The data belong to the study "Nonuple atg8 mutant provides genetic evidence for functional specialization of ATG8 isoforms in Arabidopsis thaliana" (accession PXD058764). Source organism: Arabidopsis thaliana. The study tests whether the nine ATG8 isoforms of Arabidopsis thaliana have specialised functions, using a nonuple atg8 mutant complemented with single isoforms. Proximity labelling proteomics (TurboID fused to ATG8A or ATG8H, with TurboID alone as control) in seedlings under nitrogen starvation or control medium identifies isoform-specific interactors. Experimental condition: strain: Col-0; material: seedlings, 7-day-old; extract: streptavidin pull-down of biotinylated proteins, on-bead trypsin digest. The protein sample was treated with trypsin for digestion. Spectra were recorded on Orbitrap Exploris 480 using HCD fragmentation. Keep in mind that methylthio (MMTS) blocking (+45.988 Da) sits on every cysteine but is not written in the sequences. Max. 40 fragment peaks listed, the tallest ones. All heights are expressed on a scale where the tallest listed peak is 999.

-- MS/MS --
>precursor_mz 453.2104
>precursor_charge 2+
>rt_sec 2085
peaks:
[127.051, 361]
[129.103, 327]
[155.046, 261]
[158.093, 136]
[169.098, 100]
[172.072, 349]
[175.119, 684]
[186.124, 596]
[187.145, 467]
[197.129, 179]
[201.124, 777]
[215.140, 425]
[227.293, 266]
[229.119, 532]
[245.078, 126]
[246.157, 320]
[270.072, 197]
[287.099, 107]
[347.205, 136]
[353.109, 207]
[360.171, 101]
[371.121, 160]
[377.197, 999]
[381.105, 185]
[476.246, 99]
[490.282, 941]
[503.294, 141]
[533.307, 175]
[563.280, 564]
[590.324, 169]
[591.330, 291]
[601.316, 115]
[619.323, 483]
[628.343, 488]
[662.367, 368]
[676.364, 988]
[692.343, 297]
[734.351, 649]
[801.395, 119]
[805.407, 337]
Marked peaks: b2-NH3 at 155.046 | y1-NH3 at 158.093 | b2 at 172.072 | y1 at 175.119 | y2 at 246.157 | b3-NH3 at 270.072 | b3 at 287.099 | y3-NH3 at 360.171 | y3 at 377.197 | y4 at 490.282 | y5-H2O at 601.316 | y5 at 619.323 | y6 at 734.351
Matches: {"GNDEIMAR": "confident, 99%"}
Modified residues: none
Monoisotopic mass: 904.4073 Da
Matched intensity: 38%
Backbone bonds with an ion: 6 of 7
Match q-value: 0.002
Precursor neutral mass: 904.406 Da